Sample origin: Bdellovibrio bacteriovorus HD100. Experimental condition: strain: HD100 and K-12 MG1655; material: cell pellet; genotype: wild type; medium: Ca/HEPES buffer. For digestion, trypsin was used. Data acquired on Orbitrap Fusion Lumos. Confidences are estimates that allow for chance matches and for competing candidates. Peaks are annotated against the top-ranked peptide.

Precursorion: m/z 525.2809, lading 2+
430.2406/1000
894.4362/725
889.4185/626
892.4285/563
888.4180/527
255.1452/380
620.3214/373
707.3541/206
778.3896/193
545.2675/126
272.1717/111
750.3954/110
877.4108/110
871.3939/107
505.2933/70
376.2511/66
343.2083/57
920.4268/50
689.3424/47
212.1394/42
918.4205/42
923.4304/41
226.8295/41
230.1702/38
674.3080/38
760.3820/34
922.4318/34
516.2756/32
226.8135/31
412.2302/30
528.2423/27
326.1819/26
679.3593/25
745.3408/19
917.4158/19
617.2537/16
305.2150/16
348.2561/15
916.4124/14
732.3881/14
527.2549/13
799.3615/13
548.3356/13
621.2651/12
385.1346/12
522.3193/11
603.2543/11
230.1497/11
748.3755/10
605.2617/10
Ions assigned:
255.1452  y2-NH3+
272.1717  y2+
305.2150  cleaved tag
326.1819  y3-NH3+
343.2083  y3+
348.2561  a1+
376.2511  b1+
412.2302  y4-H2O+
430.2406  y4+
505.2933  b2+
516.2756  prec-H2O++
527.2549  y5-H2O+
528.2423  y5-NH3+
545.2675  y5+
620.3214  b3+
674.3080  y6+
679.3593  a4+
689.3424  b4-H2O+
707.3541  b4+
750.3954  a5+
760.3820  b5-H2O+
778.3896  b5+
Proposed peptide: [TMTpro]-AEDSAPR
Match confidence: very strong, 99%
Alternatives: none
Modified residues: a TMTpro tag on the N-terminus
Formula: C37[13C]7H73N11[15N]2O16
Theoretical neutral mass: 1048.5474 Da
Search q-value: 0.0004
Species: Bdellovibrio bacteriovorus
Order not shown by the fragments: P6-R7